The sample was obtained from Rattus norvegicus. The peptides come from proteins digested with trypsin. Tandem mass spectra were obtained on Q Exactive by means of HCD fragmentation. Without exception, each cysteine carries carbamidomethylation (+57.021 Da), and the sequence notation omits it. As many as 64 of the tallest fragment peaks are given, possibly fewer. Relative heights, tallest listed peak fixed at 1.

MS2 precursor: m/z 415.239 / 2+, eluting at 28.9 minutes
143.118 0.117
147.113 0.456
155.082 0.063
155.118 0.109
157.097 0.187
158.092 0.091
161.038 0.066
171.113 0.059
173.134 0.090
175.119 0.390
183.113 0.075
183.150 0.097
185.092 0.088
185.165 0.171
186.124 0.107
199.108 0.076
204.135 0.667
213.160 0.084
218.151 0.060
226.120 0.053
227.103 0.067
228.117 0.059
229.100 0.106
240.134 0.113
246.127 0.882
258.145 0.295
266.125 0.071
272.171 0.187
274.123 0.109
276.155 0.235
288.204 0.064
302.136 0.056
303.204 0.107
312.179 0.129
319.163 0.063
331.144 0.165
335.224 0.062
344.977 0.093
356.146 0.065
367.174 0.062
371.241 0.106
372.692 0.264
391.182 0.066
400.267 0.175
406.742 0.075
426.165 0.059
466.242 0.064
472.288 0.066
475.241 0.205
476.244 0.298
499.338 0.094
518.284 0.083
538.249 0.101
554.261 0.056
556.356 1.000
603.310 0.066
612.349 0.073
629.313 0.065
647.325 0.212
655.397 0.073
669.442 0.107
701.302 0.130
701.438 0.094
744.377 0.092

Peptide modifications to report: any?
None.

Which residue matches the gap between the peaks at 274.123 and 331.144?
The residue mass of glycine (G) is 57.021, which matches the gap of 57.021.

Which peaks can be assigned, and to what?
175.119 → y1+
272.171 → y2+
400.267 → y3+
499.338 → y4+
556.356 → y5+
669.442 → y6+
335.224 → y6++
274.123 → b2+
331.144 → b3+
158.092 → y1-NH3+
246.127 → a2+

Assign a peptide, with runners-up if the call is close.
CLGVKPR (prob. 99%)

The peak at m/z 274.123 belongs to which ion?
The peak at m/z 274.123 comes from b2+, that is, the first 2 residues (CL), charge 1+.

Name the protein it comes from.
Cytochrome P450 2D1 (Cyp2d1, P10633), residues 112 to 118 (other genes whose proteins hold it: 2).

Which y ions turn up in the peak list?
y1, y2, y3, y4, y5 and y6.

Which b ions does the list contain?
b2 and b3.